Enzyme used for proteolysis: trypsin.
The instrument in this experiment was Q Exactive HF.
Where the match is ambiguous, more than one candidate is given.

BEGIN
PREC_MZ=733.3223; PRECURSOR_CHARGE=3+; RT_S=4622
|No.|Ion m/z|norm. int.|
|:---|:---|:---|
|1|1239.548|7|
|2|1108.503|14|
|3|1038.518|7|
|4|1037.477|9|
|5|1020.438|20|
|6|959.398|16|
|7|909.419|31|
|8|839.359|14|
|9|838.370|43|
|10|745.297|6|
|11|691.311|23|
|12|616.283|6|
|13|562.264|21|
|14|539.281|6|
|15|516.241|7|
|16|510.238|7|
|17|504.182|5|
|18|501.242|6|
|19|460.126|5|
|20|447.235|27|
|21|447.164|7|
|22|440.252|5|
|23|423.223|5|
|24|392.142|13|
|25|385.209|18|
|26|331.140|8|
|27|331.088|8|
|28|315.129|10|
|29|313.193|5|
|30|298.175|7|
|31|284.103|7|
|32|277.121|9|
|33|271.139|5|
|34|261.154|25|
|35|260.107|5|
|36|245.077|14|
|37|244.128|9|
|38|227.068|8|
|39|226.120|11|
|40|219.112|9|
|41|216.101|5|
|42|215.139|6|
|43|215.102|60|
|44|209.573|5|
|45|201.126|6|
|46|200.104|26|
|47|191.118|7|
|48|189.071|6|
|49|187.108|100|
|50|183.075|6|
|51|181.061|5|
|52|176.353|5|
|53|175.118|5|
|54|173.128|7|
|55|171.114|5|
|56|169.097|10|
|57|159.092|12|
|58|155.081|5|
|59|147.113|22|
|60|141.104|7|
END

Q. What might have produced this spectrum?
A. DVLGMAQDEMAQAFEDWNK (prob. 0.99)

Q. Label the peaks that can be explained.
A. 147.113 y1 | 159.092 immonium W | 171.114 internal LG | 187.108 a2 | 189.071 internal GM | 191.118 internal AF-CO | 200.104 internal AQ | 215.102 b2 | 219.112 internal AF | 227.068 internal DE-H2O | 244.128 y2-NH3 | 245.077 internal DE | 260.107 internal GMA | 261.154 y2 | 271.139 internal AQA | 315.129 internal AQD | 385.209 b4 | 392.142 internal FED | 447.235 y3 | 510.238 y8-H2O²⁺ | 516.241 b5 | 562.264 y4 | 691.311 y5 | 838.370 y6 | 909.419 y7 | 959.398 b9 | 1020.438 y8-NH3 | 1037.477 y8 | 1108.503 y9 | 1239.548 y10

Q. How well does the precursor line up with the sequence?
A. Taking 733.3225 as the calculated m/z, the error equals -0.2 ppm.

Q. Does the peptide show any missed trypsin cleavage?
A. None present.